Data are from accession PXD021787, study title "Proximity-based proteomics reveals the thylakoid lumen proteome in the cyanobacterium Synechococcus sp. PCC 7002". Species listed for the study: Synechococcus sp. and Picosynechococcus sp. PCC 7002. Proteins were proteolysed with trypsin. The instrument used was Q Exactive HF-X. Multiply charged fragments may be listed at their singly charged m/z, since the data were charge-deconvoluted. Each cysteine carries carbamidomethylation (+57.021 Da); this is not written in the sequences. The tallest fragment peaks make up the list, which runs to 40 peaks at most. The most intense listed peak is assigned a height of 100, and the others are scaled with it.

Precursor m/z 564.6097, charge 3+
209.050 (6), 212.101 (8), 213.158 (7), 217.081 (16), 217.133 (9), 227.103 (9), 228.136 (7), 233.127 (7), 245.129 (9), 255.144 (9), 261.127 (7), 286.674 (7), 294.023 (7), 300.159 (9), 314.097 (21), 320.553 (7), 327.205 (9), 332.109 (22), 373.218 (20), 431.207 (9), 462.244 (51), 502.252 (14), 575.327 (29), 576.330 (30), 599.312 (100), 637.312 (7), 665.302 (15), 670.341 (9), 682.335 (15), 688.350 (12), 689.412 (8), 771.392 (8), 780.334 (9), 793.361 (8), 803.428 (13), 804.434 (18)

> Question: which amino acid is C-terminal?
R = arginine.

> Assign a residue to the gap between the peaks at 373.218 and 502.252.
Difference 129.034, in line with glutamate (E) (residue mass 129.043).

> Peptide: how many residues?
14 residues.

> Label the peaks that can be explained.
[(233.13, "a2"), (255.14, "y2-NH3"), (261.13, "b2"), (300.16, "y5^2"), (373.22, "y3"), (431.21, "internal PFW"), (502.25, "y4"), (599.31, "y5"), (637.31, "a5"), (665.30, "b5"), (670.34, "y6"), (771.39, "y7"), (793.36, "b6")]

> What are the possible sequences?
YPFWAQQTAPETPR
Assignment confidence: 0.99

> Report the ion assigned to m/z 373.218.
At m/z 373.218 the ion is y3, which denotes the last 3 residues (TPR), charge 1+.

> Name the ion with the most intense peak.
That's y5 at m/z 599.312, in other words the last 5 residues (PETPR), charge 1+.

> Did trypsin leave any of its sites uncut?
None present.

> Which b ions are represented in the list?
b2, b5 and b6.